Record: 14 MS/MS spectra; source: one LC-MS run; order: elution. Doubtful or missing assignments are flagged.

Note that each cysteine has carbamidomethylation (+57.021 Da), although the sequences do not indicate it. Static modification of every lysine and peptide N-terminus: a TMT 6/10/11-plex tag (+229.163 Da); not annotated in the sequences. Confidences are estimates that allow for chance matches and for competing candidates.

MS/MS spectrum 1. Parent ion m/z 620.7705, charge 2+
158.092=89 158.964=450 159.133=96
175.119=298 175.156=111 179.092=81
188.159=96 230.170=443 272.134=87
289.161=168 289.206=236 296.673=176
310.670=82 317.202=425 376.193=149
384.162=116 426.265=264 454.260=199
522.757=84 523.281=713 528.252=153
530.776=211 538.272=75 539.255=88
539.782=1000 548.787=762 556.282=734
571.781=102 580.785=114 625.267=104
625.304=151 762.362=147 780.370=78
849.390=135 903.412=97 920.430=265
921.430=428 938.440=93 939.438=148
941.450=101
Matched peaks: {"158.092": "y1-NH3", "175.119": "y1", "230.170": "intact tag", "272.134": "y2-NH3", "289.161": "y2", "289.206": "a1", "310.670": "b4-H3PO4++", "317.202": "b1", "376.193": "y3", "426.265": "a2", "454.260": "b2", "523.281": "b3-H3PO4", "556.282": "y5-CH4SO", "571.781": "prec-H3PO4++"}
Leading candidate: SHS[Phospho]PM[Oxidation]SNR - secure
Species: Homo sapiens
Observed mass: 1239.526 Da

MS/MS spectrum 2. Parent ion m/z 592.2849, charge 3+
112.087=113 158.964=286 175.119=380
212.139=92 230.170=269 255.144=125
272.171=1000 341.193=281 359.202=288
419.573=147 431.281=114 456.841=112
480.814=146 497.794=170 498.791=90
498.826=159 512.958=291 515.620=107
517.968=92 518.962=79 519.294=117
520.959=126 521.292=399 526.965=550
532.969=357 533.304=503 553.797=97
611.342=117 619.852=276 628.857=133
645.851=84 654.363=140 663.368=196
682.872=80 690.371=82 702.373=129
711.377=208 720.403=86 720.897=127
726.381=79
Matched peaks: {"112.087": "Imm-R-NH3", "175.119": "y1", "230.170": "intact tag", "255.144": "y2-NH3", "272.171": "y2", "341.193": "y3-H3PO4", "519.294": "y7-H3PO4++", "619.852": "b7-H3PO4++"}
Leading candidate: S[Phospho]RSSHKDS[Phospho]PR - uncertain / SRS[Phospho]SHKDS[Phospho]PR - outside chance / SRSS[Phospho]HKDS[Phospho]PR - outside chance
Same sequence; the site is what is uncertain.
Species: Homo sapiens
Observed mass: 1773.833 Da

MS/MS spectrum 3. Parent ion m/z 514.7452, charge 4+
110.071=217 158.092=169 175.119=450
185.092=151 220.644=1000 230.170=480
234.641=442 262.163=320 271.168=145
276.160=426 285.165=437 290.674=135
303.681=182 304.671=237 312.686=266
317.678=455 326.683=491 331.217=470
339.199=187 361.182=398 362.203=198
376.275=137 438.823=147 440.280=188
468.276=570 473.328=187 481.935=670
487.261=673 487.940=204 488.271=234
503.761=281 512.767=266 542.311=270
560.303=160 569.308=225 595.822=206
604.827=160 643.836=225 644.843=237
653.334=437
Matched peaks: {"110.071": "Imm-H", "158.092": "y1-NH3", "175.119": "y1", "185.092": "internal-SP", "230.170": "intact tag", "234.641": "b2++", "276.160": "b3-H2O++", "285.165": "b3++", "326.683": "b4-H3PO4++", "331.217": "b1", "362.203": "b5-H3PO4++", "440.280": "a2", "468.276": "b2", "487.261": "y5", "512.767": "y11-H3PO4++", "569.308": "y12-H3PO4++", "604.827": "y13-H3PO4++", "653.334": "b10++"}
Leading candidate: THTT[Phospho]ALAGRSPS[Phospho]PASGR - uncertain / THT[Phospho]TALAGRSPS[Phospho]PASGR - outside chance / THTT[Phospho]ALAGRS[Phospho]PSPASGR - outside chance / THT[Phospho]TALAGRS[Phospho]PSPASGR - outside chance
Same sequence; the site is what is uncertain.
Species: Homo sapiens
Observed mass: 2054.952 Da

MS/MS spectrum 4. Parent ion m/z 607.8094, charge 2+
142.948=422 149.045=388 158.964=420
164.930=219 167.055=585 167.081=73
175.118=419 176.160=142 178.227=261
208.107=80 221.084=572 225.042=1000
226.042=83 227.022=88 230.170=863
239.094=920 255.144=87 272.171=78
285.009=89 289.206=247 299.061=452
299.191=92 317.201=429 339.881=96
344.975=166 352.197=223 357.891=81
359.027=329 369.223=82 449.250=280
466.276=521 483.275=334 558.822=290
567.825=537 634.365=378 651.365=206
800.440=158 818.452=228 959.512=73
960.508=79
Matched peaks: {"175.118": "y1", "230.170": "intact tag", "255.144": "y2-NH3", "272.171": "y2", "289.206": "a1", "317.201": "b1", "352.197": "y3-NH3", "369.223": "y3", "449.250": "y4-NH3", "466.276": "y4", "483.275": "b3-H3PO4", "558.822": "prec-H3PO4++", "634.365": "y6", "651.365": "b5-H3PO4", "800.440": "y8-H3PO4"}
Leading candidate: SPS[Phospho]PAPPPR - favoured / S[Phospho]PSPAPPPR - outside chance
Same sequence; the site is what is uncertain.
Species: Homo sapiens
Observed mass: 1213.604 Da

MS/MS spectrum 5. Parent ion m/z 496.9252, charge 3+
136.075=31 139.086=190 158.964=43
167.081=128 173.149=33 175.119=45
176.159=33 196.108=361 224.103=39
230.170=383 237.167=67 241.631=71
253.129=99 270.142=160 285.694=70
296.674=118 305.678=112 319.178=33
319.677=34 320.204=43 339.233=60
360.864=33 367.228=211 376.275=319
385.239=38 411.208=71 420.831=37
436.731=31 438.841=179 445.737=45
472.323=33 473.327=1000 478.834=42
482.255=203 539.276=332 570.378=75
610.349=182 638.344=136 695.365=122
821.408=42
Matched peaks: {"230.170": "intact tag", "237.167": "y2++", "241.631": "b2++", "285.694": "y3++", "320.204": "y4-H3PO4++", "376.275": "y1", "411.208": "b6-H3PO4++", "473.327": "y2", "482.255": "b2", "570.378": "y3", "695.365": "b4", "821.408": "b6-H3PO4"}
Leading candidate: DHNVGS[Phospho]PPK - secure
Species: Homo sapiens
Observed mass: 1487.754 Da

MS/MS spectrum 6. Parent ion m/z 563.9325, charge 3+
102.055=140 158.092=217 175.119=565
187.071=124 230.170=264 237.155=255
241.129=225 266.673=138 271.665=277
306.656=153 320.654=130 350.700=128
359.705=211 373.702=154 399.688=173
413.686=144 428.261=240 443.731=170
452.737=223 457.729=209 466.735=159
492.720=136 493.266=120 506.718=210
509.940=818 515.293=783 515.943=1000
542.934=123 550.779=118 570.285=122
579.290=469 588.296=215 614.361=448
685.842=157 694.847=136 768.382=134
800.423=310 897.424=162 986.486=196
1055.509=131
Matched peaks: {"102.055": "Imm-E", "158.092": "y1-NH3", "175.119": "y1", "230.170": "intact tag", "237.155": "b2++", "271.665": "b3-H3PO4++", "320.654": "b3++", "413.686": "b5++", "428.261": "y4-CH4SO", "457.729": "b7-H3PO4++", "506.718": "b7++", "515.293": "y5-CH4SO", "550.779": "b9-H3PO4++", "579.290": "y5", "614.361": "y6-CH4SO", "800.423": "y8-CH4SO", "986.486": "y10-CH4SO"}
Leading candidate: SRS[Phospho]GEGEVSGLM[Oxidation]R - probable / S[Phospho]RSGEGEVSGLM[Oxidation]R - outside chance
Same sequence; the site is what is uncertain.
Species: Homo sapiens
Observed mass: 1688.776 Da

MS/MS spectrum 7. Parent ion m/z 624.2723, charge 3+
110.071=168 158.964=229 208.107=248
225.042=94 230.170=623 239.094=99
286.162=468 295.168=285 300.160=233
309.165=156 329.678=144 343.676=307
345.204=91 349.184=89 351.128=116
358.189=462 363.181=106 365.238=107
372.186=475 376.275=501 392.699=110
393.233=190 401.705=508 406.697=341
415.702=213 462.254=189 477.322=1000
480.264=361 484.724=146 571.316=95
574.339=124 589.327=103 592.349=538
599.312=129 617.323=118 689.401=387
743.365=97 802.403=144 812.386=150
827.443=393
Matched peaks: {"110.071": "Imm-H", "230.170": "intact tag", "300.160": "b3-H2O++", "309.165": "b3++", "343.676": "b4-H3PO4++", "345.204": "y4++", "365.238": "a1", "372.186": "b5-H3PO4++", "376.275": "y1", "393.233": "b1", "415.702": "b6-H3PO4++", "462.254": "b2-H2O", "477.322": "y2", "480.264": "b2", "574.339": "y3-H2O", "589.327": "a3", "592.349": "y3", "599.312": "b3-H2O", "617.323": "b3", "689.401": "y4", "743.365": "b5-H3PO4"}
Leading candidate: YSHS[Phospho]GSSS[Phospho]PDTK - favoured / YSHS[Phospho]GSS[Phospho]SPDTK - outside chance
Same sequence; the site is what is uncertain.
Species: Homo sapiens
Observed mass: 1869.795 Da

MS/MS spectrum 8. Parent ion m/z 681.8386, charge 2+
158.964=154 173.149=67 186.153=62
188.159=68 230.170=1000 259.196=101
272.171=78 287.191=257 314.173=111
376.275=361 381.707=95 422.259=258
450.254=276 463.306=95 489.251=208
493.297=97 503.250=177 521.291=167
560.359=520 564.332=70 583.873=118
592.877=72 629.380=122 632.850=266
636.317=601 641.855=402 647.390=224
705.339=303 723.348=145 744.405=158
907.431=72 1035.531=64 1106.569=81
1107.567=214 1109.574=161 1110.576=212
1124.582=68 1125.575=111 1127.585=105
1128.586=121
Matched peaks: {"230.170": "intact tag", "259.196": "a1", "287.191": "b1", "376.275": "y1", "422.259": "a2", "450.254": "b2", "463.306": "y2", "493.297": "a3", "521.291": "b3", "560.359": "y3", "629.380": "y4-H3PO4", "632.850": "prec-H3PO4++", "636.317": "b4", "705.339": "b5-H3PO4", "744.405": "y5-H3PO4"}
Leading candidate: GYADS[Phospho]PSK - secure
Species: Homo sapiens
Observed mass: 1361.663 Da

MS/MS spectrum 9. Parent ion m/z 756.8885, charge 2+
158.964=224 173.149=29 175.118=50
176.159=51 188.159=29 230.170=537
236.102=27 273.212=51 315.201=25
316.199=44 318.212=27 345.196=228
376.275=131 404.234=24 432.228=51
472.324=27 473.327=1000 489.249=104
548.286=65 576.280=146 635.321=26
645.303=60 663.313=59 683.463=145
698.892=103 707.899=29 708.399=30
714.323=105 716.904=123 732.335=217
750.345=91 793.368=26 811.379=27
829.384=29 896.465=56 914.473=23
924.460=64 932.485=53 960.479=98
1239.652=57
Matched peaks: {"230.170": "intact tag", "345.196": "b1", "376.275": "y1", "404.234": "a2", "432.228": "b2", "473.327": "y2", "489.249": "b3", "548.286": "a4", "576.280": "b4", "635.321": "a5", "645.303": "b5-H2O", "663.313": "b5", "683.463": "y4", "707.899": "prec-H3PO4++", "708.399": "prec-H3PO4++ M+1", "732.335": "b6-H3PO4", "829.384": "b7-H3PO4"}
Leading candidate: DSGSSS[Phospho]PLPK - secure
Species: Homo sapiens
Observed mass: 1511.762 Da

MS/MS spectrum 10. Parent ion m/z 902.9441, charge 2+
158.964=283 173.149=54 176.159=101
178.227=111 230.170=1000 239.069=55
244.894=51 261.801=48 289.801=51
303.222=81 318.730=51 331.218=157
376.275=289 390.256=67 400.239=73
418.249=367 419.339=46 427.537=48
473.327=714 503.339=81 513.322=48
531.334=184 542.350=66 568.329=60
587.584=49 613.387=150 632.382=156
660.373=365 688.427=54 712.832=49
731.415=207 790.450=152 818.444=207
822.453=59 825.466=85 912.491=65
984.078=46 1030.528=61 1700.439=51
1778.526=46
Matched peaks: {"230.170": "intact tag", "303.222": "a1", "331.218": "b1", "376.275": "y1", "390.256": "a2", "400.239": "b2-H2O", "418.249": "b2", "473.327": "y2", "503.339": "a3", "513.322": "b3-H2O", "531.334": "b3", "542.350": "y3-H3PO4", "613.387": "y4-H3PO4", "632.382": "a4", "660.373": "b4", "731.415": "b5", "790.450": "a6", "818.444": "b6", "1030.528": "b8-CH4SO"}
Leading candidate: TSLEASM[Oxidation]EAS[Phospho]PK - secure
Species: Homo sapiens
Observed mass: 1803.874 Da

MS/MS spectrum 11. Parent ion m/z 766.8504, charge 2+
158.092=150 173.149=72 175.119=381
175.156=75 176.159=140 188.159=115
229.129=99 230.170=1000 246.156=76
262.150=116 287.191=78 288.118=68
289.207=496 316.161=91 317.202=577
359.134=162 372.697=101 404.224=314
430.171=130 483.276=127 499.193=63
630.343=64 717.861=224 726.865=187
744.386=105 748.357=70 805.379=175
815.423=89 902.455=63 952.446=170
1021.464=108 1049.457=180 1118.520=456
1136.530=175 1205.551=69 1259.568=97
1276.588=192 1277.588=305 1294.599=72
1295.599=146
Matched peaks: {"158.092": "y1-NH3", "175.119": "y1", "229.129": "y2-NH3", "230.170": "intact tag", "246.156": "y2", "288.118": "internal-ASE", "289.207": "a1", "316.161": "y3-NH3", "317.202": "b1", "404.224": "y4", "483.276": "b3-H3PO4", "630.343": "b4-H3PO4", "717.861": "prec-H3PO4++", "744.386": "b6-H3PO4", "748.357": "y8", "805.379": "y9", "815.423": "b7-H3PO4", "902.455": "b8-H3PO4", "952.446": "y10", "1021.464": "y11-H3PO4", "1118.520": "y12-H3PO4"}
Leading candidate: SPS[Phospho]FGGASEASAR - secure
Species: Homo sapiens
Observed mass: 1531.686 Da

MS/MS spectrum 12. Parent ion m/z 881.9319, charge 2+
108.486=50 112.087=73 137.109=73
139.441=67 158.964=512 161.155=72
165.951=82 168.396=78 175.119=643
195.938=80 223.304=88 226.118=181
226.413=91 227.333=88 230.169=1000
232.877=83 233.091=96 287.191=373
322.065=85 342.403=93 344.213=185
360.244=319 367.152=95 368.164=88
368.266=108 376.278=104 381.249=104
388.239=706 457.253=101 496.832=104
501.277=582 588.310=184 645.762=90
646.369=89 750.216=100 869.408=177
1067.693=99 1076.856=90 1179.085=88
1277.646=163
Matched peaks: {"112.087": "Imm-R-NH3", "175.119": "y1", "226.118": "internal-PQ", "230.169": "intact tag", "287.191": "b1", "360.244": "a2", "388.239": "b2", "501.277": "y4", "588.310": "y5", "869.408": "y8-H2O", "1277.646": "y12-H3PO4"}
Leading candidate: GTPPLT[Phospho]PSDSPQTR - uncertain / GTPPLTPS[Phospho]DSPQTR - outside chance
Same sequence; the site is what is uncertain.
Species: Homo sapiens
Observed mass: 1761.849 Da

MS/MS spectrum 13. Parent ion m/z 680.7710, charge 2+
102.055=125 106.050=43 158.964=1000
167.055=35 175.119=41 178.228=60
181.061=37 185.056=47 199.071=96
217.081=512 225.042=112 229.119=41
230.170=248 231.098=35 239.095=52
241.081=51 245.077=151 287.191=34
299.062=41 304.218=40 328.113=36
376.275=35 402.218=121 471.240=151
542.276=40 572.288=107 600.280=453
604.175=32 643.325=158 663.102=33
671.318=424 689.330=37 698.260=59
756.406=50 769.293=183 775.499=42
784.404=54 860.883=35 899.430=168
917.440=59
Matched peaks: {"102.055": "Imm-E", "106.050": "y1", "217.081": "y2-H2O", "229.119": "internal-LD", "230.170": "intact tag", "245.077": "internal-DE", "287.191": "b1", "402.218": "b2", "471.240": "b3-H3PO4", "600.280": "b4-H3PO4", "671.318": "b5-H3PO4", "698.260": "b4", "769.293": "b5", "784.404": "b6-H3PO4", "899.430": "b7-H3PO4"}
Leading candidate: GDS[Phospho]EALDEES - secure
Species: Homo sapiens
Observed mass: 1359.527 Da

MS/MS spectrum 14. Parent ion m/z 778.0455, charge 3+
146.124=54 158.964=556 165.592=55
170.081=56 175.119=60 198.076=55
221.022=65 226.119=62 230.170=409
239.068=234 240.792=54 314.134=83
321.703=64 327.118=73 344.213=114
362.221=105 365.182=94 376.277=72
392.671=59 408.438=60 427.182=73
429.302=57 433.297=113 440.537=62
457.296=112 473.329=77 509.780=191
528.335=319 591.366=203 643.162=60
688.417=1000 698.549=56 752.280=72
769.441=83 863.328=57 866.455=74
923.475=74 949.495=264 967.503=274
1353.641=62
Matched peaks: {"230.170": "intact tag", "344.213": "b1", "376.277": "y1", "429.302": "a2", "433.297": "y2", "457.296": "b2", "528.335": "b3", "591.366": "y4", "688.417": "y5", "769.441": "b6-H3PO4"}
Leading candidate: NLATS[Phospho]ADT[Phospho]PPSTVPGTGK - outside chance / NLAT[Phospho]SADT[Phospho]PPSTVPGTGK - outside chance / NLATSADT[Phospho]PPS[Phospho]TVPGTGK - outside chance
Same sequence; the site is what is uncertain.
Observed mass: 2331.115 Da

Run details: Taxonomy: Homo sapiens. The study asks how melanoma-secreted factors change tumor-associated and peripheral blood B cells. EBV-immortalized B cells from melanoma patients were cultured in autologous melanoma-conditioned medium or control (mock) medium and profiled by TMT-labelled proteomics and phosphoproteomics alongside RNA-seq. Conditions of this sample: material: EBV-immortalized B cells (peripheral blood and tumor-associated); extract: TiO2 phosphopeptide enrichment; fraction: 9. Protease for the digest: trypsin. Which instrument and fragmentation? Orbitrap Fusion Lumos and HCD.